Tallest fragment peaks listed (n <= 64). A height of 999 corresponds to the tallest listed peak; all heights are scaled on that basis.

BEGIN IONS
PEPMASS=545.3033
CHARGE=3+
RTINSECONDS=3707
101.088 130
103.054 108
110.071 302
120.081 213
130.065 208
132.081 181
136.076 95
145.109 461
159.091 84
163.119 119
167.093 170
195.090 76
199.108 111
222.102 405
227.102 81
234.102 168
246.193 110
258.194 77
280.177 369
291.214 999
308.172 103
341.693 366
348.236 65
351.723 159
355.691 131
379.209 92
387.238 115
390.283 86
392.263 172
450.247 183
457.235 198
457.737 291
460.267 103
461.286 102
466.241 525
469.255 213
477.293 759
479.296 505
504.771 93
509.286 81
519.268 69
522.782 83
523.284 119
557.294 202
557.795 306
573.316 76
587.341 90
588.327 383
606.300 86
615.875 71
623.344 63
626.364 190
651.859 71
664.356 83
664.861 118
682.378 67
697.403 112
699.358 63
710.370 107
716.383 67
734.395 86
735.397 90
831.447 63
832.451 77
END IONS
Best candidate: (itraq4)-IEWHLNAFSTK(itraq4) (confident)
Mods: an iTRAQ 4-plex tag on the N-terminus and an iTRAQ 4-plex tag on K11
Mass error: +0.8 ppm
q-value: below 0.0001
Protein match: Collagen alpha-1(XIV) chain (COL14A1, Q05707)
Position in protein: 208-218
Neutral mass: 1632.888 Da
Stretches of unproven order: L5-N6
Explained peaks: [(110.071, "immonium H"), (120.081, "immonium F"), (145.109, "cleaved tag"), (159.091, "immonium W"), (258.194, "b1"), (291.214, "y1"), (355.691, "b4++"), (387.238, "b2"), (392.263, "y2"), (461.286, "y3-H2O"), (469.255, "b6++"), (479.296, "y3"), (504.771, "b7++"), (522.782, "y8-NH3++"), (573.316, "b3"), (626.364, "y4"), (682.378, "a4"), (697.403, "y5"), (710.370, "b4")]

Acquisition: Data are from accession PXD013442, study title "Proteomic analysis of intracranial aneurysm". This one is from Homo sapiens. Recorded for this sample: material: brain vessel tissue; groups in itraq mix: control and three intracranial aneurysm subgroups (pooled). Digestion enzyme: trypsin. The instrument was LTQ Orbitrap, and the fragmentation method was HCD.